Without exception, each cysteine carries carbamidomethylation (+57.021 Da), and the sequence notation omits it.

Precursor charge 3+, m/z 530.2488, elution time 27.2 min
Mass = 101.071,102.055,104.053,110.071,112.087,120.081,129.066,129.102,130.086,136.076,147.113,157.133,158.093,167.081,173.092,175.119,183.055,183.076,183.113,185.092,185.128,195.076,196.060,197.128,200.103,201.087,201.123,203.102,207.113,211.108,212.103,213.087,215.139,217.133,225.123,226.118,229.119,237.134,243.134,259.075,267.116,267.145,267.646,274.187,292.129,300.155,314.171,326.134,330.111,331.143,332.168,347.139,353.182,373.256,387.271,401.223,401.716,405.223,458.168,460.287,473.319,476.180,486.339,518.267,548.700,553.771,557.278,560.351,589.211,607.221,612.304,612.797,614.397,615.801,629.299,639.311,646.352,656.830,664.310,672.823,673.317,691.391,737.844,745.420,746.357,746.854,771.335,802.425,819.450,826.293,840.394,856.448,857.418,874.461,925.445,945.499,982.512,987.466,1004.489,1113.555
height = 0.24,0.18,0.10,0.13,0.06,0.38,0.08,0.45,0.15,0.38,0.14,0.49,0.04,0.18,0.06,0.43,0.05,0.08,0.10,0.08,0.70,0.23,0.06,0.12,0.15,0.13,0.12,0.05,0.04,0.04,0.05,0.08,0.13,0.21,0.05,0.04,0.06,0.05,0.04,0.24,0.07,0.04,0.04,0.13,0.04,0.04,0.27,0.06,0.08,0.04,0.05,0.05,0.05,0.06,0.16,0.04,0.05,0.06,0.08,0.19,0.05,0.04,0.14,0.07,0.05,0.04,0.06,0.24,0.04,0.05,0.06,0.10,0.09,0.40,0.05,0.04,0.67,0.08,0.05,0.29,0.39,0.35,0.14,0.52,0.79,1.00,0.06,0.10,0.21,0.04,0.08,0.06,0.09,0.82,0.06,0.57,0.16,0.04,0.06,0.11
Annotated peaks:
- y1 +K, 147.113
- y4 +LRG, 473.319
- y5 +S, 560.351
- y6 +M, 691.391
- y7 +Q, 819.450
- y8 +Y, 982.512
- y9 +M, 1113.555
- y9²⁺, 557.278
- y11²⁺ +AQ, 656.830
- b4, 476.180
- b5 +M, 607.221
- y1-H2O, 129.102
- y1-NH3, 130.086
- y7-NH3, 802.425
- y7-H2O²⁺, 401.223
- y7-NH3²⁺, 401.716
- y10-H2O²⁺, 612.304
- y10-NH3²⁺, 612.797
- b2-CH4SO, 213.087
- b2-H2O, 259.075
- b3-H2O, 330.111
- b4-H2O, 458.168
- b5-H2O, 589.211
- a1, 102.055
- imm. Q, 101.071
- imm. M, 104.053
- imm. R-NH3, 112.087
- imm. Y, 136.076
Proposed sequence: EM[Oxidation]AQMYQMSLRGK
Conf.: confident, 99%
PTMs: oxidation on M2 | Precursor mass error: +2.4 ppm | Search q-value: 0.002 | Protein match: LIM domain-binding protein 3 (LDB3, O75112) | Protein positions: 209-221 | Species: Homo sapiens | Stretches of unproven order: E1-M2, A3-Q4, L10-G12
Probably co-isolated: IAEVDASVVR (2+, m/z 529.80): y1 175.119, b2 185.128, y2 274.187, b3 314.171, y3 373.256, y4 460.287, y6 646.352, y7 745.420, y8 874.461, y9 945.499

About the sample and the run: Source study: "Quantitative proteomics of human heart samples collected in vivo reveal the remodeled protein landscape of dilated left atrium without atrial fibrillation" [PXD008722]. The material is from Homo sapiens. Sample details: material: right atrium biopsy; clinical group: mitral valve regurgitation; fraction: 2. Proteins were digested with trypsin. The peptide ions were fragmented by HCD; the mass spectrometer was Q Exactive.